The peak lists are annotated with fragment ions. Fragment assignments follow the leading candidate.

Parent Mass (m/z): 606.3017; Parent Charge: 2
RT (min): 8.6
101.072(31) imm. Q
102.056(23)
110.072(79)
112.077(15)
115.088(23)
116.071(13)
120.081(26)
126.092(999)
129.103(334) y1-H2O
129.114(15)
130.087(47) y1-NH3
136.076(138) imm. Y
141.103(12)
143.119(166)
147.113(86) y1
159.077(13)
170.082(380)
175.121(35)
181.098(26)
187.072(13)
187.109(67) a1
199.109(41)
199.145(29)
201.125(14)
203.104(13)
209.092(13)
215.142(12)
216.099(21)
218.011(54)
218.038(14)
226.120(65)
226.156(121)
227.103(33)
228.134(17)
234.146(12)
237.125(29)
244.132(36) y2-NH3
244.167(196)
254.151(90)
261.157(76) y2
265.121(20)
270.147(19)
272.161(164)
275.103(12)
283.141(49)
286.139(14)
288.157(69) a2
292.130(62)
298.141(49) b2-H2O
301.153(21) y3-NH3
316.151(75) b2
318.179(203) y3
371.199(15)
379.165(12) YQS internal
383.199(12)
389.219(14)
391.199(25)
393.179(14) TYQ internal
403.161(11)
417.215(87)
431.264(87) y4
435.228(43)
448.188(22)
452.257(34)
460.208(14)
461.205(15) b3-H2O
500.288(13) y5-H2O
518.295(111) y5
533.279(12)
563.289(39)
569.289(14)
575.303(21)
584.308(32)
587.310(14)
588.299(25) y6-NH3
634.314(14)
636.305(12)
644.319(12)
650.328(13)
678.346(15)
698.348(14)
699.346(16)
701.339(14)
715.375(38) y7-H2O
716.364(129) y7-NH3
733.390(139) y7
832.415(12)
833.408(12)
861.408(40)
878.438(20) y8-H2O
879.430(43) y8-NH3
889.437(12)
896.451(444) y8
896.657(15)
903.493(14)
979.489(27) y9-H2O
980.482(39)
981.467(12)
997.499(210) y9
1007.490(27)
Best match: K[+86.0004]TYQSSLGNK - 0.99
Explained intensity: 41%; Backbone bonds with an ion: 8 of 9; Measured neutral mass: 1210.589 Da; Order not shown by the fragments: Q4-S5

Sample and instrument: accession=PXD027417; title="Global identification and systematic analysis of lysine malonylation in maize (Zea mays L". Species sampled: Zea mays. Experimental condition: strain: Qingnong-11; material: young leaves; time: four-leaf stage; setting: greenhouse, 25 °C; extract: anti-malonyllysine antibody enrichment of tryptic peptides. Proteolysis: trypsin. How were the spectra acquired? On Q Exactive Plus, using HCD.